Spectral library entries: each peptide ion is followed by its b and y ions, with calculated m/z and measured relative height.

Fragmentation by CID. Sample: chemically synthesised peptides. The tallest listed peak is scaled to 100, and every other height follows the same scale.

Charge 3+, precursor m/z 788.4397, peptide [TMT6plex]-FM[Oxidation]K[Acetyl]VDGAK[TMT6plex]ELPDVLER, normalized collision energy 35
> 377.239 <2> (b_1)
> 516.314 <27> (y_4)
> 518.770 <1> (b_7^2+)
> 664.393 <3> (y_9^2+)
> 694.380 <2> (b_3)
> 697.399 <4> (b_8^2+)
> 699.911 <1> (y_10^2+)
> 728.394 <100> (y_6)
> 761.921 <12> (b_9^2+)
> 818.463 <10> (b_10^2+)
> 835.470 <2> (y_13^2+)
> 841.478 <5> (y_7)
> 908.475 <23> (b_5)
> 920.523 <3> (y_14^2+)
> 924.503 <40> (b_12^2+)
> 970.520 <2> (y_8)
> 974.037 <3> (b_13^2+)
> 994.040 <3> (y_15^2+)
> 1030.579 <3> (b_14^2+)
> 1036.533 <3> (b_7)
> 1095.100 <6> (b_15^2+)

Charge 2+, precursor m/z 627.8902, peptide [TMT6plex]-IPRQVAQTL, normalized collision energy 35
> 233.150 <4> (y_2)
> 343.254 <36> (b_1)
> 361.208 <1> (y_3)
> 362.737 <4> (b_4^2+)
> 412.271 <3> (b_5^2+)
> 447.790 <6> (b_6^2+)
> 456.767 <2> (y_8^2+)
> 511.819 <50> (b_7^2+)
> 531.314 <1> (y_5)
> 562.343 <29> (b_8^2+)
> 596.408 <6> (b_3)
> 823.535 <4> (b_5)
> 894.572 <11> (b_6)
> 912.526 <100> (y_8)
> 1022.631 <10> (b_7)

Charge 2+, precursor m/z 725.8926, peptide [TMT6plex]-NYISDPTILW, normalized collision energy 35
> 318.181 <50> (y_2)
> 620.361 <11> (b_3)
> 629.366 <17> (y_5)
> 707.393 <14> (b_4)
> 744.393 <3> (y_6)
> 822.419 <14> (b_5)
> 831.425 <6> (y_7)
> 1020.520 <6> (b_7)
> 1133.604 <100> (b_8)
> 1246.688 <19> (b_9)

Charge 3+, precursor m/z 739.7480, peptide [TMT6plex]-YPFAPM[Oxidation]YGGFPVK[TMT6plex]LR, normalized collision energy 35
> 393.234 <44> (b_1)
> 421.295 <11> (y_5^2+)
> 633.382 <11> (y_9^2+)
> 706.900 <22> (y_10^2+)
> 708.392 <67> (b_4)
> 755.426 <22> (y_11^2+)
> 841.582 <22> (y_5)
> 864.479 <11> (y_13^2+)
> 913.005 <100> (y_14^2+)
> 1022.063 <11> (b_14^2+)
> 1102.693 <11> (y_8)

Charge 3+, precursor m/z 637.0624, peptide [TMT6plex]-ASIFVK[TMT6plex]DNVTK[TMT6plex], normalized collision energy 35
> 301.207 <10> (b_1)
> 376.276 <14> (y_1)
> 388.239 <12> (b_2)
> 477.323 <32> (y_2)
> 501.323 <14> (b_3)
> 552.863 <28> (b_6^2+)
> 576.392 <11> (y_3)
> 581.863 <19> (y_6^2+)
> 610.376 <100> (b_7^2+)
> 648.392 <12> (b_4)
> 667.398 <35> (b_8^2+)
> 690.435 <70> (y_4)
> 704.932 <32> (y_8^2+)
> 716.932 <33> (b_9^2+)
> 747.460 <10> (b_5)
> 761.474 <15> (y_9^2+)
> 767.456 <6> (b_10^2+)
> 805.462 <65> (y_5)
> 1104.718 <2> (b_6)
> 1162.720 <2> (y_6)
> 1219.745 <3> (b_7)

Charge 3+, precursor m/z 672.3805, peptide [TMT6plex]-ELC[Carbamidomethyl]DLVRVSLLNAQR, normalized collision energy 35
> 359.213 <4> (b_1)
> 374.215 <1> (y_3)
> 472.297 <4> (b_2)
> 488.258 <3> (y_4)
> 528.817 <1> (y_9^2+)
> 558.308 <8> (b_7^2+)
> 578.352 <2> (y_10^2+)
> 601.342 <5> (y_5)
> 607.842 <2> (b_8^2+)
> 632.328 <3> (b_3)
> 634.893 <100> (y_11^2+)
> 651.358 <7> (b_9^2+)
> 692.407 <2> (y_12^2+)
> 707.900 <10> (b_10^2+)
> 714.426 <3> (y_6)
> 747.354 <48> (b_4)
> 764.442 <12> (b_11^2+)
> 772.422 <4> (y_13^2+)
> 801.458 <11> (y_7)
> 821.463 <21> (b_12^2+)
> 828.964 <10> (y_14^2+)
> 856.982 <11> (b_13^2+)
> 860.439 <8> (b_5)
> 900.526 <10> (y_8)
> 921.011 <19> (b_14^2+)
> 959.507 <4> (b_6)